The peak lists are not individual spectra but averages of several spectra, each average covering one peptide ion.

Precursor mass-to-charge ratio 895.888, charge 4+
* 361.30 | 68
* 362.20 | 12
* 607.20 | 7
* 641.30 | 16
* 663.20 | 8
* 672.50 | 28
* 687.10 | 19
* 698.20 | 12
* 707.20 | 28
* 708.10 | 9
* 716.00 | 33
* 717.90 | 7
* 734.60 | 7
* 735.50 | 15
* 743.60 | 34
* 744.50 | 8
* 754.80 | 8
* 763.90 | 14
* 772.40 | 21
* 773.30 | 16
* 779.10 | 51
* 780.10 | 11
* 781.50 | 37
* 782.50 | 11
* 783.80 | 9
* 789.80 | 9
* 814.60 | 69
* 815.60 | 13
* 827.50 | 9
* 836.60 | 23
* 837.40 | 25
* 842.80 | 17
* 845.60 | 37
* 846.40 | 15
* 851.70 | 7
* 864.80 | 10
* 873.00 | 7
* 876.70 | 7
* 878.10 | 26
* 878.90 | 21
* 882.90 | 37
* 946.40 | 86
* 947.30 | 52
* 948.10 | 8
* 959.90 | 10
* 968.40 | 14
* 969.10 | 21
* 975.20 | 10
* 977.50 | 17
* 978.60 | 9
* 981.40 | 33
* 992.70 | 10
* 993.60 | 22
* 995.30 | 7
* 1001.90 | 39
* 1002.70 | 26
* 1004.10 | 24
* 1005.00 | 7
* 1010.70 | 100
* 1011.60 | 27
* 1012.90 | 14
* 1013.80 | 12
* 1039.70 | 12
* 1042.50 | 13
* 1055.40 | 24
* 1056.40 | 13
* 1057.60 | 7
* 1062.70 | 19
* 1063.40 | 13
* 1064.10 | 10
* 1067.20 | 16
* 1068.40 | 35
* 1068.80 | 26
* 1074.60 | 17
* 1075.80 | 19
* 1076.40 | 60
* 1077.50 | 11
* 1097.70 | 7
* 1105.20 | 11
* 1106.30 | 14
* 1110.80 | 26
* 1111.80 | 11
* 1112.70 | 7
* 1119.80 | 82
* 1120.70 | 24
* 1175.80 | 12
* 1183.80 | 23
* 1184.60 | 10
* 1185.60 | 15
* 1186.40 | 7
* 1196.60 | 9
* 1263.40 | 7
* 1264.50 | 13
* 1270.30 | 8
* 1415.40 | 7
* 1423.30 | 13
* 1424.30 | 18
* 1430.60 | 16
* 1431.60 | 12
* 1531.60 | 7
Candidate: C[Carbamidomethyl]SQQHPSTEC[Carbamidomethyl]QSMQTYAALC[Carbamidomethyl]GLHGIC[Carbamidomethyl]VDWR [0.99]
PTMs: carbamidomethylation on C1, carbamidomethylation on C10, carbamidomethylation on C20 and carbamidomethylation on C26
Elemental formula: C147H226N46O49S5
Calculated monoisotopic mass: 3579.5210 Da
Bond coverage: 14 of 29
Organism: Gallus gallus
Fragment matches: y_17(2+) (1010.70), y_16(2+) (946.40), y_19(2+) (1119.80), y_14(2+) (814.60), y_2 (361.30), y_18(2+) (1076.40), y_13(2+) (779.10), b_14(2+) (845.60), b_13(2+) (781.50), y_12(2+) (743.60), b_12(2+) (716.00), b_11(2+) (672.50), b_9 (1055.40), b_17-H2O(2+) (1004.10), y_20(2+) (1183.80), b_16(2+) (977.50), b_5 (641.30), b_12 (1430.60), y_5 (735.50), b_17(2+) (1012.90), b_9 13C (1056.40), y_8 (1042.50), y_2 13C (362.20), b_12 13C (1431.60), b_19(2+) (1105.20), b_22(2+) (1270.30), y_18(3+) (717.90), y_21(2+) (1263.40)

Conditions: Material from Gallus gallus was analysed. Note that fragmentation was by CID. Fragments were measured at unit resolution, so match them within 0.5 m/z.